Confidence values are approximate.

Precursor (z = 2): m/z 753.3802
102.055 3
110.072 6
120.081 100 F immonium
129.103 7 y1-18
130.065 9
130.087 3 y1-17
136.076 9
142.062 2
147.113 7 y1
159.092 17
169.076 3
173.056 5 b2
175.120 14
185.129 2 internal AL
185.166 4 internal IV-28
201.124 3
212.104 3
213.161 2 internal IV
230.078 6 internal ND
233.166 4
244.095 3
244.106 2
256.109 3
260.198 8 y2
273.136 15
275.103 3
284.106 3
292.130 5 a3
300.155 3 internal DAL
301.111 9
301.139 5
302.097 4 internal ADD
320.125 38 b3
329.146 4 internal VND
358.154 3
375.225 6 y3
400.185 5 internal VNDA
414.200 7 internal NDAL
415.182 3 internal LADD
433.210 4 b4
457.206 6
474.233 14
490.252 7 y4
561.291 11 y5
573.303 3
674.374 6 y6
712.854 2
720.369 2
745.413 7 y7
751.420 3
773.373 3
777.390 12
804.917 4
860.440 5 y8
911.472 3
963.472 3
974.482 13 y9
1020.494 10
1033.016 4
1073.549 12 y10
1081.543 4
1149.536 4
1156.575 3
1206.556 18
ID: DGFIVNDALADDLK (prob. 0.99)
Precursor error: +3.3 ppm | Share of listed intensity explained: 57% | Backbone bonds with an ion: 12 of 13 | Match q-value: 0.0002 | Order not fixed by the main ion series: D1-G2
Probably mixed in: NWGEGWGFVPSDR (2+), giving y1 175.120, b3 358.154, y4 474.233, y5 573.303, y6 720.369, y7 777.390, y8 963.472, y9 1020.494, y10 1149.536, y11 1206.556

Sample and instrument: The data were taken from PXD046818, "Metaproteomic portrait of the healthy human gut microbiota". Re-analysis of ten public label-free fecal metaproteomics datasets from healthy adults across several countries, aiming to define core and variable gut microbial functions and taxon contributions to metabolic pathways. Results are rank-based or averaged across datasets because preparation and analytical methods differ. Conditions of this sample: organism: human gut metagenome; material: feces; clinical group: healthy. The protease used was trypsin. Tandem mass spectra were obtained on orbitrap by means of HCD fragmentation.